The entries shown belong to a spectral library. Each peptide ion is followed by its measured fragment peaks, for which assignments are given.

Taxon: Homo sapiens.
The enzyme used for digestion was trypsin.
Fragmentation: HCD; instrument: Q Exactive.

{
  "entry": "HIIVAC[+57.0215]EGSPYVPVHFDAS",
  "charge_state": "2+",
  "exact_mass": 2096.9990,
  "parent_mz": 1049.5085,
  "peaks": [[167.034, 5], [168.065, 16], [178.134, 17], [186.076, 12], [204.086, 24], [223.155, 100, "a2"], [244.129, 5], [251.150, 72, "b2"], [257.139, 8, "internal-HF-CO"], [261.122, 5, "internal-PY"], [265.129, 6], [274.091, 15], [285.134, 16, "internal-HF"], [334.186, 18, "internal-PVH"], [346.223, 55, "b3-H2O"], [360.191, 5, "internal-PYV"], [364.234, 32, "b3"], [382.150, 6], [400.161, 11, "internal-HFD"], [412.196, 9], [463.302, 17, "b4"], [471.197, 7, "internal-HFDA"], [481.255, 8, "internal-PVHF"], [534.339, 12, "b5"], [558.231, 5, "y5-H2O"], [576.242, 32, "y5"], [596.284, 19, "internal-PVHFD"], [667.322, 14, "internal-PVHFDA"], [694.371, 6, "b6"], [710.367, 8], [754.352, 5, "y7-H2O"], [772.363, 45, "y7"], [823.411, 6, "b7"], [949.455, 6, "b9-H2O"], [967.467, 13, "b9"], [1131.544, 7, "y10"], [1227.583, 7, "b11"], [1326.648, 9, "b12"], [1419.722, 5], [1847.859, 6, "y17"]]
}
Estimated probability: 99%

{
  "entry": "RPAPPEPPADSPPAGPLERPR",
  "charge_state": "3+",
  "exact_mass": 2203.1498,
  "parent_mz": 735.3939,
  "peaks": [[157.097, 11], [157.108, 13, "y1-H2O"], [175.119, 13, "y1"], [214.640, 13, "y3²⁺"], [254.161, 13, "b2"], [266.149, 11, "internal-PAP"], [272.171, 20, "y2"], [325.198, 13, "b3"], [381.176, 25, "internal-PPAD"], [412.740, 12, "y7²⁺"], [450.197, 10], [468.207, 11, "internal-PPADS"], [496.785, 19, "y9²⁺"], [536.799, 18, "y10-NH3²⁺"], [545.311, 50, "y10²⁺"], [588.829, 100, "y11²⁺"], [603.328, 9], [620.355, 22, "a6"], [631.325, 13, "b6-NH3"], [648.349, 100, "b6"], [704.326, 11], [729.390, 11, "prec-H2O³⁺"], [729.721, 19, "prec-NH3³⁺"], [767.454, 12, "y6"], [778.914, 29, "y15²⁺"], [807.447, 9, "y7-NH3"], [817.400, 24], [824.476, 14, "y7"], [836.462, 12], [895.514, 13, "y8"], [975.537, 29, "y9-NH3"], [992.563, 42, "y9"], [1011.490, 17, "b10-NH3"], [1024.539, 10, "y20²⁺"], [1028.516, 87, "b10"], [1072.589, 9, "y10-NH3"], [1089.614, 12, "y10"], [1097.534, 16, "b11-H2O"], [1115.547, 33, "b11"], [1176.642, 10, "y11"]]
}
Estimated probability: 99%

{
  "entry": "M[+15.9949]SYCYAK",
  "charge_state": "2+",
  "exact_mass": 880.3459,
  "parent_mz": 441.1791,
  "peaks": [[70.029, 8], [70.066, 55], [72.081, 19], [74.061, 60], [84.045, 15], [84.081, 73, "immonium K-NH3"], [86.097, 36], [101.071, 13], [102.055, 11], [107.049, 15], [110.072, 27], [112.087, 8], [120.081, 16], [129.102, 85, "y1-H2O"], [130.086, 45, "y1-NH3"], [136.075, 100, "immonium Y"], [143.081, 19], [146.060, 12], [147.112, 58, "y1"], [163.053, 20], [175.119, 23], [188.070, 9], [200.139, 9, "y2-H2O"], [207.079, 10, "a2"], [218.149, 45, "y2"], [223.107, 11], [224.978, 10], [233.092, 12], [261.085, 19], [267.079, 14], [272.170, 10], [285.146, 20], [302.094, 10], [319.708, 13], [358.656, 15, "y6-H2O²⁺"], [381.213, 16, "y3"], [471.170, 10], [472.233, 10], [484.220, 34, "y4"], [499.165, 8]]
}
Estimated probability: 99%

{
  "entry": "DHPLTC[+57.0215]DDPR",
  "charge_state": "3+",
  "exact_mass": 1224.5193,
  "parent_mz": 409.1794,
  "peaks": [[86.097, 3, "immonium L/I"], [88.022, 3], [88.040, 5, "a1"], [90.001, 2], [110.071, 3, "immonium H"], [112.087, 1, "immonium R-NH3"], [115.087, 3], [116.016, 8], [119.082, 1], [133.043, 17, "immonium C(cam)"], [140.082, 2], [158.092, 1, "y1-NH3"], [175.119, 22, "y1"], [175.133, 1], [176.584, 4], [183.149, 7, "internal-PL-CO"], [185.055, 2], [211.143, 3, "internal-PL"], [218.121, 6], [225.097, 5, "a2"], [235.082, 2, "b2-H2O"], [235.118, 1, "internal-HP"], [236.066, 4], [253.092, 37, "b2"], [254.160, 3, "y2-H2O"], [255.144, 7, "y2-NH3"], [259.639, 3], [263.114, 2], [272.171, 100, "y2"], [282.149, 3], [294.181, 6, "internal-PLT-H2O"], [308.148, 2], [312.191, 2, "internal-PLT"], [332.135, 3, "b3-H2O"], [350.145, 9, "b3"], [435.232, 6, "a4"], [463.229, 9, "b4"], [502.227, 2, "y4"], [546.266, 6, "b5-H2O"], [662.257, 2, "y5"]]
}
Estimated probability: 99%

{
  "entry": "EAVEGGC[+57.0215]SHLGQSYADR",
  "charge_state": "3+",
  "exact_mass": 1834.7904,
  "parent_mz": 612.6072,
  "peaks": [[133.043, 4, "immonium C(cam)"], [136.076, 30, "immonium Y"], [155.081, 3], [158.094, 4, "y1-NH3"], [173.092, 7, "a2"], [175.119, 12, "y1"], [176.106, 6], [177.102, 5], [183.076, 3, "b2-H2O"], [201.087, 7, "b2"], [221.128, 100], [223.107, 6], [225.098, 2], [232.140, 13], [248.070, 2], [249.123, 23], [251.102, 4], [253.093, 3], [254.149, 2], [272.171, 7], [283.143, 5], [361.183, 3, "y3"], [393.121, 2], [462.230, 6], [471.176, 2], [524.251, 2, "y4"], [563.279, 12], [614.284, 2], [704.309, 2, "y13²⁺"], [704.808, 2, "y13²⁺ M+1"], [705.303, 2], [706.288, 2], [723.310, 15], [792.331, 3], [796.358, 15, "y7"], [810.341, 40], [909.443, 7, "y8"], [955.393, 5], [973.404, 49], [1046.498, 2, "y9"]]
}
Estimated probability: 99%